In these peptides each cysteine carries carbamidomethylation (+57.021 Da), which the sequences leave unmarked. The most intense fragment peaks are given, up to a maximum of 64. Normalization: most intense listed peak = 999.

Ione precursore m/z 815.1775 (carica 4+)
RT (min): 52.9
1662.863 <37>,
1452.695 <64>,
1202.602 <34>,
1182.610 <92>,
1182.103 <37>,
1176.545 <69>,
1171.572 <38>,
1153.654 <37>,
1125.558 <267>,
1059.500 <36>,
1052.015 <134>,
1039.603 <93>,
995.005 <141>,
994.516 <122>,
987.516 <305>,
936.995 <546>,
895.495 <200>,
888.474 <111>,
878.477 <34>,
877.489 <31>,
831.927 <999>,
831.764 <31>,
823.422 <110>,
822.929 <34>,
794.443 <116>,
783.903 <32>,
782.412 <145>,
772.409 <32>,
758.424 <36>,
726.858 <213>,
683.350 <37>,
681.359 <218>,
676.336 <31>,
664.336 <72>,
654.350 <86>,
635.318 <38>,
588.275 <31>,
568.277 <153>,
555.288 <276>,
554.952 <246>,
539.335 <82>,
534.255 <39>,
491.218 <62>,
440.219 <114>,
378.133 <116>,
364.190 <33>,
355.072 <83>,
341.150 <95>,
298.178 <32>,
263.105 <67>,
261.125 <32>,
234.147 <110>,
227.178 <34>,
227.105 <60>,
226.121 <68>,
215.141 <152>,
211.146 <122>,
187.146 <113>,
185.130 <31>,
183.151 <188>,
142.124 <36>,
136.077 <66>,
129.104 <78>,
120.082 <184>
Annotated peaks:
- y2 +SK, 234.15
- y5 +NGE, 534.26
- y9, 987.52
- y11 +SQ, 1202.60
- y13 +SY, 1452.70
- y13^2, 726.86
- y15^2 +PI, 831.93
- y15^3, 554.95
- y16^2 +L, 888.47
- y17^2 +P, 937.00
- y18^2 +D, 994.52
- y19^2 +D, 1052.02
- y20^2 +F, 1125.56
- y21^2 +I, 1182.10
- b2 +IT, 215.14
- b6, 654.35
- b7 +Q, 782.41
- b8 +I, 895.50
- y1-18, 129.10
- y15-18^2, 822.93
- y15-17^2, 823.42
- b8-18, 877.49
- b8-17, 878.48
- a2, 187.15
- internal-PL-28, 183.15
- internal-PL, 211.15
- internal-QP, 226.12
- internal-PE, 227.11
- internal-II, 227.18
- internal-FD, 263.11
- internal-PIS, 298.18
- internal-PEN, 341.15
- internal-ISY, 364.19
- internal-FDD, 378.13
- internal-PENV, 440.22
- internal-IFDD, 491.22
- internal-PENVQ, 568.28
- internal-PISYSQ, 676.34
- internal-PENVQI, 681.36
- Imm-F, 120.08
- Imm-Y, 136.08
- y15^3 13C, 555.29
- y21^2 13C, 1182.61
Plausible peptides:
  ITPENVQIIFDDPLPISYSQPEKVNGESK	near certain
Formula: C146H229N35O49
Calculated mass: 3256.6503 Da
Precursor mass error: +9.4 ppm
Share of listed intensity explained: 84%
Bond coverage: 15 of 28
Neutral mass: 3256.681 Da
Stretches of unproven order: I1-T2, P3-V6, P15-I16, S17-Y18, S19-Q20, P21-V24, N25-E27, S28-K29

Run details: The sample derives from Homo sapiens. Proteins were digested with trypsin. Fragmentation | HCD.